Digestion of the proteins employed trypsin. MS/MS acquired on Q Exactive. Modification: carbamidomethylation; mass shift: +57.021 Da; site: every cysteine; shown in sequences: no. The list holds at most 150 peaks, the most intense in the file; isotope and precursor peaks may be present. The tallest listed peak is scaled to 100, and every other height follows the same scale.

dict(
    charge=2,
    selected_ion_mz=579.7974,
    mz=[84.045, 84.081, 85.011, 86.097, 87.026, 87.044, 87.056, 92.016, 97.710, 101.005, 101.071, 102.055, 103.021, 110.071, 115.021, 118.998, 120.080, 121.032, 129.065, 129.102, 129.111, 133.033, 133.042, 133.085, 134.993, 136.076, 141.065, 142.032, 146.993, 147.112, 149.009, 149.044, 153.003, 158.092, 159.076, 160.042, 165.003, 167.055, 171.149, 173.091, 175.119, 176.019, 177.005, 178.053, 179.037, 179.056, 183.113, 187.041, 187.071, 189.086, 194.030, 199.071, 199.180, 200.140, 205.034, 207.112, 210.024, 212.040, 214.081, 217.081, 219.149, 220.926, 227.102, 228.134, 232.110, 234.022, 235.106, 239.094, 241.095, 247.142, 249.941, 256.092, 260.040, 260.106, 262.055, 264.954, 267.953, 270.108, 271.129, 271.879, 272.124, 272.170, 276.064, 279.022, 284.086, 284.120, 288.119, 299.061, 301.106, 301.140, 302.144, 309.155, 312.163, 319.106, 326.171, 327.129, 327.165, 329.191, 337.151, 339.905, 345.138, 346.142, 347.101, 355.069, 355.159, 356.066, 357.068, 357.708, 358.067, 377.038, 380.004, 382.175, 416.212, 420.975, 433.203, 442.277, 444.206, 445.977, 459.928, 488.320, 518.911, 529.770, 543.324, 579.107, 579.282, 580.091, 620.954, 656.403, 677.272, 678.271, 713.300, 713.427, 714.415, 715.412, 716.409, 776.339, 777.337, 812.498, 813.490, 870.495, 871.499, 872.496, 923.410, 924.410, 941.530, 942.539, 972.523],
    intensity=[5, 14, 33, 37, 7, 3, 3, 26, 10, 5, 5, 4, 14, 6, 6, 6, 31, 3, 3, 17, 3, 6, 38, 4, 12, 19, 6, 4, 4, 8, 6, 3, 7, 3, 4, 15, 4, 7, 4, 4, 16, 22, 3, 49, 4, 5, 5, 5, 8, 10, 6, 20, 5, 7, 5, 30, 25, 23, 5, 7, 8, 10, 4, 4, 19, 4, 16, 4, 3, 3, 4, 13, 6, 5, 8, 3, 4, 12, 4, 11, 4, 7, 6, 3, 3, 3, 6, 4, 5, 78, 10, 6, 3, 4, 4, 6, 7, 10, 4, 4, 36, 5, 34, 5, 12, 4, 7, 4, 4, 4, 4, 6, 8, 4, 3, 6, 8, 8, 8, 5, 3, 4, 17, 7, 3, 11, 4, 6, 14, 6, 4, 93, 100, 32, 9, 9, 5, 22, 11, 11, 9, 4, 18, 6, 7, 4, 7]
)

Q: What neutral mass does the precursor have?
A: Computed: 1157.580 Da. Method: (m/z − 1.00728) × 2.

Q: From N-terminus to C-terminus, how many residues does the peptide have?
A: The peptide is 11 residues long.

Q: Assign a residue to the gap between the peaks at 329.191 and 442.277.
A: Spacing 113.086 -> leucine or isoleucine (L/I), residue mass 113.084.

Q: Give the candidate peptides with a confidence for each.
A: ADCVGLTLGPR (high)

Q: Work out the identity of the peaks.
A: 713.43 = y7; 133.04 = imm(C(cam)); 86.10 = imm(L/I); 347.10 = b3; 812.50 = y8; 543.32 = y5; 175.12 = y1; 329.19 = y3; 187.07 = b2; 972.52 = y9; 272.17 = y2; 656.40 = y6; 442.28 = y4; 159.08 = a2; 319.11 = a3; 312.16 = y3-NH3; 158.09 = y1-NH3

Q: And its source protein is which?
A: Chaperonin 60 subunit alpha 1, chloroplastic (CPN60A1, P21238), residues 69 to 79; the same sequence is also encoded elsewhere (other genes: 1).

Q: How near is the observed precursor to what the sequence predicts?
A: A theoretical m/z of 579.8004 puts the error at -5.2 ppm.

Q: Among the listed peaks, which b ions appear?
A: b2 and b3.

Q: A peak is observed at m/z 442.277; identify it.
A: The peak at m/z 442.277 is the ion y4, which here means the last 4 residues (LGPR), charge 1+.